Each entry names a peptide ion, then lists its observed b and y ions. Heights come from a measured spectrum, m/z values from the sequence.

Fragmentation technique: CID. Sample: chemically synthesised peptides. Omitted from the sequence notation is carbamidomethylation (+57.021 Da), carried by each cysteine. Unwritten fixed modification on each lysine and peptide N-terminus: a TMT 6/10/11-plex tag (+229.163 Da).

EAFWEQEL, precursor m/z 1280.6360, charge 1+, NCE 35
(1149.541,100.0) (b7+)
(1020.499,58.0) (b6+)
(892.440,70.0) (b5+)
(763.398,36.0) (b4+)
(577.318,38.0) (b3+)
(430.250,13.0) (b2+)
(359.213,3.0) (b1+)

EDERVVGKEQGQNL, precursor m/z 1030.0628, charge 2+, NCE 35
(1700.913,2.2) (y13+)
(1585.886,13.3) (y12+)
(1500.842,4.4) (b9+)
(1456.843,4.4) (y11+)
(1371.800,3.3) (b8+)
(1300.742,5.6) (y10+)
(1201.674,5.6) (y9+)
(1102.605,13.3) (y8+)
(1045.584,1.1) (y7+)
(1014.542,2.2) (b7+)
(964.516,68.9) (b13++)
(957.520,8.9) (b6+)
(907.494,22.2) (b12++)
(858.452,3.3) (b5+)
(850.960,17.8) (y13++)
(843.465,6.7) (b11++)
(814.954,56.7) (b10++)
(793.447,100.0) (y12++)
(759.383,6.7) (b4+)
(750.925,20.0) (b9++)
(728.925,14.4) (y11++)
(686.403,15.6) (b8++)
(603.282,4.4) (b3+)
(559.283,2.2) (y5+)
(523.296,1.1) (y7++)
(474.240,20.0) (b2+)
(431.225,2.2) (y4+)
(359.213,2.2) (b1+)

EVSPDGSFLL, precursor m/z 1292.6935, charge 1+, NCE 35
(1161.599,100.0) (b9+)
(1048.515,44.0) (b8+)
(934.488,4.0) (y9+)
(901.446,18.0) (b7+)
(835.420,6.0) (y8+)
(814.414,6.0) (b6+)
(757.393,79.0) (b5+)
(748.388,11.0) (y7+)
(545.313,19.0) (b3+)
(458.281,13.0) (b2+)
(359.213,2.0) (b1+)

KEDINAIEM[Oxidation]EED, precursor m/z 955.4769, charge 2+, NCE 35
(1518.824,2.0) (b9+)
(1371.788,24.0) (b8+)
(1323.526,1.0) (y11+)
(1242.746,50.0) (b7+)
(1194.483,3.0) (y10+)
(1129.662,31.0) (b6+)
(1079.456,7.0) (y9+)
(1058.625,23.0) (b5+)
(944.582,8.0) (b4+)
(888.958,100.0) (b11++)
(852.329,4.0) (y7+)
(831.498,71.0) (b3+)
(824.437,66.0) (b10++)
(781.292,8.0) (y6+)
(759.916,32.0) (b9++)
(716.471,12.0) (b2+)
(686.398,94.0) (b8++)
(668.208,6.0) (y5+)
(621.877,41.0) (b7++)
(587.428,18.0) (b1+)
(565.335,34.0) (b6++)
(539.165,4.0) (y4+)

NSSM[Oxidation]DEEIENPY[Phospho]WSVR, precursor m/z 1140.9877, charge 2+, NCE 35
(1937.762,7.0) (y15+)
(1920.756,4.0) (b13+)
(1850.730,3.0) (y14+)
(1763.698,2.0) (y13+)
(1734.677,4.0) (b12+)
(1616.663,6.0) (y12+)
(1501.636,27.0) (y11+)
(1491.647,1.0) (b11+)
(1394.594,52.0) (b10+)
(1372.593,8.0) (y10+)
(1280.551,36.0) (b9+)
(1243.551,22.0) (y9+)
(1151.509,10.0) (b8+)
(1038.425,22.0) (b7+)
(1001.424,62.0) (y7+)
(969.385,3.0) (y15++)
(925.869,3.0) (y14++)
(909.382,12.0) (b6+)
(887.381,100.0) (y6+)
(882.353,7.0) (y13++)
(808.835,4.0) (y12++)
(790.328,5.0) (y5+)
(780.340,35.0) (b5+)
(751.322,4.0) (y11++)
(686.800,6.0) (y10++)
(665.313,6.0) (b4+)
(565.737,1.0) (y8++)
(547.299,9.0) (y4+)
(518.277,5.0) (b3+)
(431.245,6.0) (b2+)
(361.219,6.0) (y3+)
(344.213,4.0) (b1+)

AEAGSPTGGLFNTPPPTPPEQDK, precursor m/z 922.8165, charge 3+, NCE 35
(1432.727,23.0) (b13+)
(1334.715,11.0) (y10+)
(1331.679,3.0) (b12+)
(1237.663,8.0) (y9+)
(1217.636,4.0) (b11+)
(1140.610,2.0) (y8+)
(1070.568,4.0) (b10+)
(1061.555,1.0) (y18++)
(957.484,1.0) (b9+)
(942.509,12.0) (y6+)
(905.483,3.0) (y14++)
(900.462,1.0) (b8+)
(848.941,1.0) (y13++)
(845.457,1.0) (y5+)
(843.441,2.0) (b7+)
(775.407,1.0) (y12++)
(742.393,1.0) (b6+)
(718.385,5.0) (y11++)
(667.861,100.0) (y10++)
(645.341,3.0) (b5+)
(619.361,10.0) (y3+)
(570.809,2.0) (y8++)
(471.758,11.0) (y6++)
(376.276,2.0) (y1+)

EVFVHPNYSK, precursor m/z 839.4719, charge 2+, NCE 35
(1319.731,8.0) (y9+)
(1302.668,2.0) (b9+)
(1220.662,17.0) (y8+)
(1215.636,4.0) (b8+)
(1073.594,16.0) (y7+)
(1052.573,4.0) (b7+)
(974.526,41.0) (y6+)
(938.530,2.0) (b6+)
(841.477,4.0) (b5+)
(740.414,21.0) (y4+)
(704.418,100.0) (b4+)
(660.369,11.0) (y9++)
(651.838,1.0) (b9++)
(626.371,22.0) (y3+)
(610.835,3.0) (y8++)
(608.322,4.0) (b8++)
(605.350,66.0) (b3+)
(463.308,15.0) (y2+)
(458.281,22.0) (b2+)
(376.276,12.0) (y1+)
(359.213,19.0) (b1+)

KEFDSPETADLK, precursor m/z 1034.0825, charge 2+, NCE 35
(1691.889,4.0) (b11+)
(1578.805,35.0) (b10+)
(1480.737,5.0) (y11+)
(1463.778,4.0) (b9+)
(1392.741,2.0) (b8+)
(1351.694,5.0) (y10+)
(1291.693,7.0) (b7+)
(1204.626,3.0) (y9+)
(1089.599,67.0) (y8+)
(1065.598,7.0) (b5+)
(1002.567,15.0) (y7+)
(978.566,100.0) (b4+)
(905.514,3.0) (y6+)
(863.539,4.0) (b3+)
(846.448,2.0) (b11++)
(789.906,11.0) (b10++)
(776.472,8.0) (y5+)
(716.471,9.0) (b2+)
(675.424,3.0) (y4+)
(646.350,1.0) (b7++)
(604.387,6.0) (y3+)
(587.428,9.0) (b1+)
(489.360,42.0) (y2+)
(376.276,7.0) (y1+)

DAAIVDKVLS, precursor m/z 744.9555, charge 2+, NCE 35
(1144.714,12.0) (y9+)
(1073.677,10.0) (y8+)
(1002.640,15.0) (y7+)
(889.556,21.0) (y6+)
(814.451,62.0) (b6+)
(790.487,13.0) (y5+)
(699.424,13.0) (b5+)
(692.434,77.0) (b9++)
(675.460,56.0) (y4+)
(635.892,100.0) (b8++)
(600.355,21.0) (b4+)
(586.358,48.0) (b7++)
(572.861,8.0) (y9++)
(501.823,1.0) (y7++)
(487.271,24.0) (b3+)
(416.234,12.0) (b2+)
(345.197,16.0) (b1+)

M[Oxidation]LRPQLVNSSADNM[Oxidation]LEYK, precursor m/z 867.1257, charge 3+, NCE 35
(1157.571,18.2) (y7+)
(1112.086,9.1) (y17++)
(1042.544,36.4) (y6+)
(1031.019,27.3) (b16++)
(966.498,27.3) (b15++)
(909.956,18.2) (b14++)
(836.438,27.3) (b13++)
(781.466,36.4) (y4+)
(779.416,100.0) (b12++)
(686.384,9.1) (b10++)
(668.382,36.4) (y3+)
(539.339,54.5) (y2+)
(376.276,18.2) (y1+)